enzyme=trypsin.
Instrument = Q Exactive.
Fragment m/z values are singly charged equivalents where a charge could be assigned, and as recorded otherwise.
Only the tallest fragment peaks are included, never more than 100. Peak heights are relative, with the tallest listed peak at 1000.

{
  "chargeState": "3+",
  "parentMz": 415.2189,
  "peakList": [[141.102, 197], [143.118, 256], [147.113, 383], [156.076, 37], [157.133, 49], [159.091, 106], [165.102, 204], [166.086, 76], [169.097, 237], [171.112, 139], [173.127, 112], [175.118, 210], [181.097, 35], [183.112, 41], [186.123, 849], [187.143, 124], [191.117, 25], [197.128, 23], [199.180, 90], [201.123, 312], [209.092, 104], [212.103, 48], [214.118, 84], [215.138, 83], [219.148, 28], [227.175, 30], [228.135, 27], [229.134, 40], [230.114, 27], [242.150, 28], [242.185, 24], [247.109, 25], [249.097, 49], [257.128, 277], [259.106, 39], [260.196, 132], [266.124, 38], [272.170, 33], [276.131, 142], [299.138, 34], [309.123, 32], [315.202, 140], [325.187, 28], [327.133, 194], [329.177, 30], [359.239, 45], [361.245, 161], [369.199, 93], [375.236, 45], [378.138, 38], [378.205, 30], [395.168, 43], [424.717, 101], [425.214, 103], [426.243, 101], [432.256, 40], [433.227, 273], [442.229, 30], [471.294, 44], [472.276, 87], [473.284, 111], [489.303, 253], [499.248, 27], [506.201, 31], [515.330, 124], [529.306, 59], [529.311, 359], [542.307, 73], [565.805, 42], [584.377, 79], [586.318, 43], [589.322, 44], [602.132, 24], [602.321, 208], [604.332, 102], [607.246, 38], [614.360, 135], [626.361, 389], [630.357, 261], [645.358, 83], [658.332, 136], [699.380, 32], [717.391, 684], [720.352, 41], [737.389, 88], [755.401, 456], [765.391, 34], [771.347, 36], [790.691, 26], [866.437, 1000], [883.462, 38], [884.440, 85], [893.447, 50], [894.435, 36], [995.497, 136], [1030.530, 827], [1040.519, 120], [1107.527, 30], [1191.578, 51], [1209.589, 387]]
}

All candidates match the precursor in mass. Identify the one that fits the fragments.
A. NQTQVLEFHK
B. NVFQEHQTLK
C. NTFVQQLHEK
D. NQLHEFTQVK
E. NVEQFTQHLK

Option B, NVFQEHQTLK. b and y ions that find a matching peak: 1 for A, 10 for B, 1 for C, 1 for D and 5 for E.

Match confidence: 0.99
Assigned peaks:
866.437: y7-NH3
186.123: a2
1030.530: y8
755.401: y6
626.361: y5
147.113: y1
433.227: y7-H2O^2+
489.303: y4
361.245: y3
260.196: y2
369.199: y6-H2O^2+
737.389: y6-H2O
472.276: y4-NH3
214.118: b2
471.294: y4-H2O
395.168: int QEH
883.462: y7
378.205: y6^2+
242.185: y2-H2O